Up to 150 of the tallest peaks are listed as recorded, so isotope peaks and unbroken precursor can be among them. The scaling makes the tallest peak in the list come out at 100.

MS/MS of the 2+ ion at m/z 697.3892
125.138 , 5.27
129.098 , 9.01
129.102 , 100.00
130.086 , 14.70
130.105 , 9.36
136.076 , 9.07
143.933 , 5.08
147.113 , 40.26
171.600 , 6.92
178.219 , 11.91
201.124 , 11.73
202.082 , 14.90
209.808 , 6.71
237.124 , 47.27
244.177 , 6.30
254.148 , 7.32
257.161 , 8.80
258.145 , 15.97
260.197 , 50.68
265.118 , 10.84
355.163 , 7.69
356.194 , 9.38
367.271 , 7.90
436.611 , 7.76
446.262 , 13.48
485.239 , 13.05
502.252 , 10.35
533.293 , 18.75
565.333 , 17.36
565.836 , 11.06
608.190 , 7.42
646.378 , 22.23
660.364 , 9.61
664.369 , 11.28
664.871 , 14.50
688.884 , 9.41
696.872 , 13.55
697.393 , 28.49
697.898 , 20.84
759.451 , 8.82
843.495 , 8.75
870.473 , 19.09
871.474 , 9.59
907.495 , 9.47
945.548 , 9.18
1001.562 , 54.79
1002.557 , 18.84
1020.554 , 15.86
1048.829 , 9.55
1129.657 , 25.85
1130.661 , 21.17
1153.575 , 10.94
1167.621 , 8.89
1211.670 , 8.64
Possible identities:
#1 TYKNQLLSADIK [99%]
Error: +1.8 ppm
Measured neutral mass: 1392.764 Da
Residues whose order the peaks leave open: T1-Y2, N4-L6, A9-D10
Marked peaks:
129.10,y1-H2O+
130.09,y1-NH3+
130.11,y1-H2O+ iso1
136.08,immonium Y
147.11,y1+
201.12,internal LS
237.12,a2+
260.20,y2+
265.12,b2+
356.19,internal NQL
446.26,y4+
533.29,y5+
565.33,y10++
565.84,y10++ iso1
646.38,y6+
1001.56,y9+
1002.56,y9+ iso1
1129.66,y10+
1130.66,y10+ iso1

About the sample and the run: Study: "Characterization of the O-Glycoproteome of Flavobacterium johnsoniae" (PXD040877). This one is from Flavobacterium johnsoniae UW101. Recorded for this sample: strain: UW101; extract: SDS-PAGE gel bands, trypsin digest. Proteins were digested with trypsin. Data acquired on Orbitrap Fusion Lumos.